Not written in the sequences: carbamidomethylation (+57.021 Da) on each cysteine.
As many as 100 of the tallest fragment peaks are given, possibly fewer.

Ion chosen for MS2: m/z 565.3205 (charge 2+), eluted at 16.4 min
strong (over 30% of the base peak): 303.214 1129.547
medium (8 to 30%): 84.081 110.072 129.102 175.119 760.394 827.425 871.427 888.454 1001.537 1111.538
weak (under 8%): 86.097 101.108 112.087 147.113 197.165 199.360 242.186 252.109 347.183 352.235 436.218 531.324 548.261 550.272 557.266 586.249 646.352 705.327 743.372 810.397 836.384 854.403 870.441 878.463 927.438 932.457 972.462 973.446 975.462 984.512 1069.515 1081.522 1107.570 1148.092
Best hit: KIQNDLDKR
Confidence: 0.99
Formula: C47H84N16O16
Calculated mass: 1128.6251 Da
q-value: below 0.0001
Source protein: Lon protease (lon, A0A0B7GSF2)
Protein positions: 267-275
Measured neutral mass: 1128.626 Da
Residues the ladder does not order: L6-D7
Labelled peaks: Imm-K-NH3 (84.081); Imm-L/I (86.097); a1 (101.108); Imm-R-NH3 (112.087); y1 (175.119); b2 (242.186); y2 (303.214); b3-H2O (352.235); y7-NH3++ (436.218); y4 (531.324); y5 (646.352); y6-NH3 (743.372); y6 (760.394); b7-NH3 (810.397); b7 (827.425); y7-H2O (870.441); y7-NH3 (871.427); y7 (888.454); y8-NH3 (984.512); y8 (1001.537)

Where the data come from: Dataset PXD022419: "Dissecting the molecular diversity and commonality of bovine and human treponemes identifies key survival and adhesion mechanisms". Digestion was done with trypsin. The spectra were recorded on Q Exactive.